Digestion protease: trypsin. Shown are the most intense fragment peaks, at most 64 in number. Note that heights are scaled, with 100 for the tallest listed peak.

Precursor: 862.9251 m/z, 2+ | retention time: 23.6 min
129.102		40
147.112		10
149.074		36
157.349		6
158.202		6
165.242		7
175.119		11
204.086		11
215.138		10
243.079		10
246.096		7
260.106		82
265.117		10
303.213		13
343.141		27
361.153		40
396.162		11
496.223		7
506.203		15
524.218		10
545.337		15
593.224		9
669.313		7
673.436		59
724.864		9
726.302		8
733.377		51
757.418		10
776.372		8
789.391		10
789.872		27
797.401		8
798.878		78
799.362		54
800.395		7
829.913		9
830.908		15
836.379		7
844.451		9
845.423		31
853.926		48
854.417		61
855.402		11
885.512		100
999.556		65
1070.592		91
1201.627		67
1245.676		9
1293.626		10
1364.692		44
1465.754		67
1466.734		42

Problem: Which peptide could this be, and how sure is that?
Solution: MQTYMANPDKIERK
P(correct): 99%
Runners-up: none found

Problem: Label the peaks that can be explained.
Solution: 129.102 (y1-18); 147.112 (y1); 243.079 (b2-17); 260.106 (b2); 265.117 (int(TY)); 303.213 (y2); 343.141 (b3-18); 361.153 (b3); 496.223 (a4); 506.203 (b4-18); 524.218 (b4); 545.337 (y4); 673.436 (y5); 724.864 (y12-17(2+)); 733.377 (y12(2+)); 789.872 (b13(2+)); 797.401 (y13(2+)); 853.926 (precursor-18(2+)); 854.417 (precursor-17(2+)); 885.512 (y7); 999.556 (y8); 1070.592 (y9); 1201.627 (y10); 1364.692 (y11); 1465.754 (y12)

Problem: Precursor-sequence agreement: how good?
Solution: The calculated m/z comes out at 862.9266, for an error of -1.7 ppm.

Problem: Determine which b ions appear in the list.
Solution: b2, b3, b4 and b13.

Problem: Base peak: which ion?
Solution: mz=885.512; ion=y7; description=the last 7 residues (PDKIERK), charge 1+